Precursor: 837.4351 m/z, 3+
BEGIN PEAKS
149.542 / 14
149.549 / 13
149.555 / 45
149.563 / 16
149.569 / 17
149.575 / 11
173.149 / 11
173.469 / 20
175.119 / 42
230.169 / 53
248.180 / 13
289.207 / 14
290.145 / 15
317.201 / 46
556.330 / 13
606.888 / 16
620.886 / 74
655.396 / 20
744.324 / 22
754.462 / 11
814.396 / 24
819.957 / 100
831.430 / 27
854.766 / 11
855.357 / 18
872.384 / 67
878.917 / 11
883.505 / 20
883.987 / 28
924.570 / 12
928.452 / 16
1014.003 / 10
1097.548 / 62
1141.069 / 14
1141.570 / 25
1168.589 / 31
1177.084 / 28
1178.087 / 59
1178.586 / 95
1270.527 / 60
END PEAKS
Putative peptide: [TMT6plex]-SPAAVVEK[TMT6plex]PGEDQPNNEDR - near certain
Backbone bonds with an ion: 10 of 18
Species: Chaetomium thermophilum
Neutral mass: 2509.283 Da
Order not fixed by the main ion series: P2-A4, P9-D12, P14-E17
Fragment matches: y_1 175.119, cleaved tag 230.169, a_1 289.207, y_2 290.145, b_1 317.201, b_4 556.330, b_8++ 620.886, b_5 655.396, y_6 744.324, b_6 754.462, y_12++ 814.396, b_12++ 819.957, p-H2O+++ 831.430, y_7-NH3 855.357, y_7 872.384, y_13++ 878.917, b_7 883.505, b_13++ 883.987, y_14++ 928.452, y_18++ 1097.548, b_18++ 1168.589, y_11 1270.527

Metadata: The sample was sourced from Thermochaetoides thermophila. The sample: strain: CGMCC 3.17990; material: mycelium; medium: CCM medium; time: 3 days growth; temperature: 30, 50 and 55 °C mixed in one TMT set; fraction: 5. The proteins had been digested by trypsin. Measured on Q Exactive Plus (HCD).